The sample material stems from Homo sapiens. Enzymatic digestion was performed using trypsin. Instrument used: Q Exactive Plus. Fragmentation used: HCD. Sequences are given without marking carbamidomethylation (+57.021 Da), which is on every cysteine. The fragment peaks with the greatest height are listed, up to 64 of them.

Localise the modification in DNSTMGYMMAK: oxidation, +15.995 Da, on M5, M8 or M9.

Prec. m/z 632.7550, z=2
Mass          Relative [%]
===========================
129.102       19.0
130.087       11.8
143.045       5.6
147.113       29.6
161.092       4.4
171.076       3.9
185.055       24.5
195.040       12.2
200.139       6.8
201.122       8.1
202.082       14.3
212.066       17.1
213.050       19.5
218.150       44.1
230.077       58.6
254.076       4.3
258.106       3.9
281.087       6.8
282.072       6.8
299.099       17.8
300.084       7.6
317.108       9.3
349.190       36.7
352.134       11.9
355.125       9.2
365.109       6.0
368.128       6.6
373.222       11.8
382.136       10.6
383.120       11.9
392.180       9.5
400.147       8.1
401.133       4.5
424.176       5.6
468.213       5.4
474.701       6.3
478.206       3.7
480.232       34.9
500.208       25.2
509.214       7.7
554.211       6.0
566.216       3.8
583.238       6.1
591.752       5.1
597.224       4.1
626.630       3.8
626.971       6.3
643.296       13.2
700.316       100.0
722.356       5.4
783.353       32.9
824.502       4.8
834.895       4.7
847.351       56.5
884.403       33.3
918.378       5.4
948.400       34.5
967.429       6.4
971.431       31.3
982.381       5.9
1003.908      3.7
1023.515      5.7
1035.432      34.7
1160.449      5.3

The site that agrees with y4 at 480.232, y5 at 643.296 and y6 at 700.316 is M5 and not M8. y3 at 349.190, y4 at 480.232 and y6 at 700.316 can be matched with the modification on M5, but not with it on M9. The site is M5: DNSTM(ox)GYMMAK.

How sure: firm
Peaks accounted for: y1-H2O 129.102 | y1-NH3 130.087 | y1 147.113 | y2-H2O 200.139 | y2-NH3 201.122 | a2 202.082 | b2-H2O 212.066 | b2-NH3 213.050 | y2 218.150 | b2 230.077 | b3-H2O 299.099 | b3-NH3 300.084 | b3 317.108 | y3 349.190 | int(GYM) 352.134 | int(M(ox)GY) 368.128 | y7-CH4SO++ 392.180 | b4-H2O 400.147 | b4-NH3 401.133 | y7++ 424.176 | y8++ 474.701 | y4 480.232 | y9-H2O++ 509.214 | y5 643.296 | y6 700.316 | y7-CH4SO 783.353 | y7 847.351 | y8-CH4SO 884.403 | y8 948.400 | y9-CH4SO 971.431 | y9 1035.432